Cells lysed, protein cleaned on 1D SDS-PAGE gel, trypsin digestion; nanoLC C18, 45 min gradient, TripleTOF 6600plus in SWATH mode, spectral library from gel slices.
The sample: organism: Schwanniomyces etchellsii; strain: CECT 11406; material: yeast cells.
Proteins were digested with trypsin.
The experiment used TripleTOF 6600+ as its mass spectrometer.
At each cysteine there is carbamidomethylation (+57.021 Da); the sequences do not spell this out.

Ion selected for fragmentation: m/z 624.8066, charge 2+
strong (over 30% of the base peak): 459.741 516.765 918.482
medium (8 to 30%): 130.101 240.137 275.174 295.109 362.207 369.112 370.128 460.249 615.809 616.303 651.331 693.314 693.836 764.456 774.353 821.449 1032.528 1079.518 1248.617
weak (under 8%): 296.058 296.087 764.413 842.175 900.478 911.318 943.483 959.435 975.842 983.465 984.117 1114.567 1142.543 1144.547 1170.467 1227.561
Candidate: DTNPGLTSTSGAK - 99%
Mods: none; Chemical formula: C50H85N15O22; Calculated mass: 1247.5994 Da; Mass error: -0.6 ppm; Explained intensity: 62%; Cleavages seen: 7 of 12; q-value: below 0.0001; Stretches of unproven order: D1-T2, T7-T9, G11-K13
Fragment ions: 275.17 -> y3, 362.21 -> y4, 459.74 -> y10++, 516.77 -> y11++, 615.81 -> p-H2O++, 616.30 -> p-NH3++, 651.33 -> y7, 764.41 -> y8, 821.45 -> y9, 900.48 -> y10-H2O, 918.48 -> y10, 1032.53 -> y11